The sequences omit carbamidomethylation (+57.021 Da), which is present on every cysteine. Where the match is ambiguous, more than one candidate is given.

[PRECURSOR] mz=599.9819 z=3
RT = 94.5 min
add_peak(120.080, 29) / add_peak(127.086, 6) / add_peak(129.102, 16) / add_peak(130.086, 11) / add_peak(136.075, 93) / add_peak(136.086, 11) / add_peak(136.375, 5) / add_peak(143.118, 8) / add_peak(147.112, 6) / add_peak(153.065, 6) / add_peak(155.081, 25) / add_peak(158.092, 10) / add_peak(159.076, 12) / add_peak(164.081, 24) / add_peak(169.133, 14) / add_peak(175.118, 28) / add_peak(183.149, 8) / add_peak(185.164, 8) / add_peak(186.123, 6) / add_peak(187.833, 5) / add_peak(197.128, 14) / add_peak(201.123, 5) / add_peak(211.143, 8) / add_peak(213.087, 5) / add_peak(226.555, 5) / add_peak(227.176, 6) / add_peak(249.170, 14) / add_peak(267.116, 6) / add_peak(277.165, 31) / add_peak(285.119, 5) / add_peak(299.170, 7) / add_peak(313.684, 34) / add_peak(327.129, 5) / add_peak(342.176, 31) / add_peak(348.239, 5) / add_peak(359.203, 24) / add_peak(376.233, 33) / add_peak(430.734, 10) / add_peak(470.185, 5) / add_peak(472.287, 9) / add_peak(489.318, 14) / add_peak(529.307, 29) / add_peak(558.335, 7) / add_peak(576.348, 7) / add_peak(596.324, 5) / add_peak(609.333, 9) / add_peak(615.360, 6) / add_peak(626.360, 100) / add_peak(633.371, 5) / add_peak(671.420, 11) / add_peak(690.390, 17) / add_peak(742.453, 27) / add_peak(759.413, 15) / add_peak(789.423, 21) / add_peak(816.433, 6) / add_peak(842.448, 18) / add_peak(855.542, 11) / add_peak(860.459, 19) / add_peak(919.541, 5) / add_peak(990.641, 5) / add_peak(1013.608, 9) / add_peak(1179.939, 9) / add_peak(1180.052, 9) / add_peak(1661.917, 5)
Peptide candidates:
  [+26.0157]-HIVLSGGSTMYPGLPSR, fairly confident
PTMs: an acetaldehyde adduct on the N-terminus | Intensity explained: 68% | Backbone bonds with an ion: 13 of 16 | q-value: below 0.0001 | Organism: Homo sapiens | Observed mass: 1796.924 Da | Order not fixed by the main ion series: S8-M10, P15-S16
Identified fragments: 127.09 = int(PG-CO); 136.08 = imm(Y); 136.09 = a1; 155.08 = int(PG); 158.09 = y1-NH3; 164.08 = b1; 175.12 = y1; 183.15 = int(LP-CO); 201.12 = int(LS); 211.14 = int(LP); 249.17 = a2; 277.17 = b2; 313.68 = y6(2+); 342.18 = y3-NH3; 348.24 = a3; 359.20 = y3; 376.23 = b3; 430.73 = b9-H2O(2+); 472.29 = y4; 489.32 = b4; 529.31 = y5; 558.34 = b5-H2O; 576.35 = b5; 609.33 = y6-NH3; 615.36 = b6-H2O; 626.36 = y6; 633.37 = b6; 690.39 = b7; 759.41 = b8-H2O; 789.42 = y7; 860.46 = b9-H2O

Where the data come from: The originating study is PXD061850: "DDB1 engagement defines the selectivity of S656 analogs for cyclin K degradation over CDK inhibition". Sample origin: Homo sapiens. Sample conditions: strain: OCI-AML5; material: cells. Enzymatic digestion was performed using trypsin. Acquisition details: instrument Q Exactive HF, fragmentation HCD.